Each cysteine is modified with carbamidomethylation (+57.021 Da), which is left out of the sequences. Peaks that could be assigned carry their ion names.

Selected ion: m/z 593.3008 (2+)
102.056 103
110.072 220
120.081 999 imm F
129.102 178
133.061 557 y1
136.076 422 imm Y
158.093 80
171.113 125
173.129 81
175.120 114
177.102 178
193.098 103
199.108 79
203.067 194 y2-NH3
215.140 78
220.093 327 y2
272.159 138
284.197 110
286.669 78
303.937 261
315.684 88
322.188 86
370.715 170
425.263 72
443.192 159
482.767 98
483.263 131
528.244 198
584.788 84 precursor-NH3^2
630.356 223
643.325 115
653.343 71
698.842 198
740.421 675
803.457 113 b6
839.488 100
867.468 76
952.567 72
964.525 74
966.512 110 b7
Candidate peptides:
#1 KWILDFYSN 0.55
Measured neutral mass: 1184.587 Da

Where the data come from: Organism of origin: Mus musculus. Recorded for this sample: genotype: wild type; health: healthy. The protease used was trypsin. How were the spectra acquired? On Q Exactive HF-X, using HCD.